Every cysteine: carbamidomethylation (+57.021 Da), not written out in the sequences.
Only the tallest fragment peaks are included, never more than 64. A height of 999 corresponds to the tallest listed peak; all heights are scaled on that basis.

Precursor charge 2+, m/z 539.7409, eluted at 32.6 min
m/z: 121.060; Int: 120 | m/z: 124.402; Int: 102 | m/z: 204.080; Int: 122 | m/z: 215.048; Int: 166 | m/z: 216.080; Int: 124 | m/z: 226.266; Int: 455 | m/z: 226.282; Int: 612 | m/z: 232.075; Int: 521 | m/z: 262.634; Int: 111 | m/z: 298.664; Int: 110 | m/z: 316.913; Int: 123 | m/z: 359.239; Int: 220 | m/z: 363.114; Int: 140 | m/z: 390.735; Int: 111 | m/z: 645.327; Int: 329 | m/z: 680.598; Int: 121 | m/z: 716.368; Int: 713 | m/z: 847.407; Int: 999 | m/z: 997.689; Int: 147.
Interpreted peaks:
| m/z | ion |
|---|---|
| 204.080 | a2 |
| 232.075 | b2 |
| 359.239 | y3 |
| 363.114 | b3 |
| 645.327 | y6 |
| 716.368 | y7 |
| 847.407 | y8 |
Candidates:
#1 ACMANGDLAR (confidence 0.90)
Mods: only the fixed ones
Theoretical neutral mass: 1077.4695 Da
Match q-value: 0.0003
Measured neutral mass: 1077.467 Da
Order not shown by the fragments: A1-C2, N5-D7, L8-R10

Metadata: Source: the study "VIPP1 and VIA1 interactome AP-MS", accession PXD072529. Species listed for the study: Synechocystis sp. PCC 6803 and Chlamydomonas reinhardtii. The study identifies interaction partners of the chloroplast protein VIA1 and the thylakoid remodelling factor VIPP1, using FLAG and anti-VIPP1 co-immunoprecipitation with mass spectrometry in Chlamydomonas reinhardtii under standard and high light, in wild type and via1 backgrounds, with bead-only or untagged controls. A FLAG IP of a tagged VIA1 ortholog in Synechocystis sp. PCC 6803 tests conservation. The peptides come from proteins digested with trypsin. Fragmentation mode: HCD.